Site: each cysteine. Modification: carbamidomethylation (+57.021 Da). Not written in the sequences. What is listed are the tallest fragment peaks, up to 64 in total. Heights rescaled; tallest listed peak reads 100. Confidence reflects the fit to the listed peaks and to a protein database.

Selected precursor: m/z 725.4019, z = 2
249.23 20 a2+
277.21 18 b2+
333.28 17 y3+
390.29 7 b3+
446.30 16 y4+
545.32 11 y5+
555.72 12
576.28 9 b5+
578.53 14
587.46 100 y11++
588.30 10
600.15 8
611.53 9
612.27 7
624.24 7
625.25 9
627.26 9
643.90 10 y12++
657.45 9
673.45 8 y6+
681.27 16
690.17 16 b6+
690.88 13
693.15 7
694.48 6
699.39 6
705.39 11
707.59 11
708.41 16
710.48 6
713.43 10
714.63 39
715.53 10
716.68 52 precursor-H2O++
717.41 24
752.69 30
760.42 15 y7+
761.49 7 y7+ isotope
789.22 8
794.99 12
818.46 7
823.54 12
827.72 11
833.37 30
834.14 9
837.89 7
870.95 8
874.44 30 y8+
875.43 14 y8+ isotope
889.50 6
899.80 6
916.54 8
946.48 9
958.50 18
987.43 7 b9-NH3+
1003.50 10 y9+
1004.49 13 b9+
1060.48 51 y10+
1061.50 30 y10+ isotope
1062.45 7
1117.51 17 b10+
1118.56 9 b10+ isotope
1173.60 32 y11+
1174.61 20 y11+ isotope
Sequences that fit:
* YLLGENSQVLSVK [0.99]
Modified residues: none; Molecular formula: C65H108N16O21; Calculated monoisotopic mass: 1448.7875 Da; Precursor error: +1.2 ppm; Matched intensity: 54%; Bond coverage: 10 of 12; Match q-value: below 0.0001

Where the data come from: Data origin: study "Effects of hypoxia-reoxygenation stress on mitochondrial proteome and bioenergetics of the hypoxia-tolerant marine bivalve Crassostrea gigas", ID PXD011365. Source organism: Magallana gigas. Experimental condition: material: gill mitochondria; extract: phosphoprotein-enriched mitochondrial proteins. The protein sample was treated with trypsin for digestion. MS2 resolution: low (0.5 m/z tolerance).